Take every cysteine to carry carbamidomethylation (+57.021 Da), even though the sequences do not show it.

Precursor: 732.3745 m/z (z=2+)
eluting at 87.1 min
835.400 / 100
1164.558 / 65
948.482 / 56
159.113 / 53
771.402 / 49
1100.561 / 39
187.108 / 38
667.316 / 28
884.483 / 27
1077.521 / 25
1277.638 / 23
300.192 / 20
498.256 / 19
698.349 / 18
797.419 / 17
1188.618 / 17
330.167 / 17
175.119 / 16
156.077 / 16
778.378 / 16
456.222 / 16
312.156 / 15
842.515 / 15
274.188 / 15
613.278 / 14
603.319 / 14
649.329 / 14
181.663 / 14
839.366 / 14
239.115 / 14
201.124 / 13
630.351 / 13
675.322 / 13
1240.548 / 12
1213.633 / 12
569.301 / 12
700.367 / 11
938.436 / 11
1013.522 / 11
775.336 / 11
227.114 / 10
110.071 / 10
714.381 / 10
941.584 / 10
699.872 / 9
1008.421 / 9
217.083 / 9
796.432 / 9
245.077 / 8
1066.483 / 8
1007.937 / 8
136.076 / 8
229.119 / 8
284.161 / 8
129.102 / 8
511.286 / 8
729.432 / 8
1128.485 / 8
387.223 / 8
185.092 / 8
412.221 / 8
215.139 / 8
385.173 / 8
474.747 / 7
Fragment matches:
159.113	a2
175.119	y1
187.108	b2
201.124	int LS
217.083	int SE
229.119	int EV
274.188	y2
300.192	b3
312.156	int LSE-H2O
330.167	int LSE
387.223	b4
474.747	y8 2+
498.256	b5-H2O
649.329	y5
714.381	y6-CH4SO
771.402	y7-CH4SO
778.378	y6
835.400	y7
884.483	y8-CH4SO
948.482	y8
1013.522	y9-CH4SO
1077.521	y9
1100.561	y10-CH4SO
1164.558	y10
1277.638	y11
Rank 1: SVLSELGEM(ox)EVVR, almost certain
Modifications: oxidation on M9 | Precursor mass error: +0.5 ppm | Share of listed intensity explained: 60% | Bond coverage: 9 of 12 | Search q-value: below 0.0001 | Protein match: Molybdopterin molybdenumtransferase 1 (moeA1, P9WJQ7) | Protein positions: 276-288 | Measured neutral mass: 1462.734 Da | Order taken from the database: S1-V2, M9-V11
Another precursor seems to contribute: LPSVQVGDPFM(ox)EK, charge 2, m/z 731.87; its peaks: y5 667.316, y7 839.366, y8 938.436, y9 1066.483

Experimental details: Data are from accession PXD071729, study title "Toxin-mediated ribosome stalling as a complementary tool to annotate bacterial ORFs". The analysed material came from Mycobacterium tuberculosis H37Rv. Enzyme: trypsin. MS/MS acquired on Orbitrap Eclipse.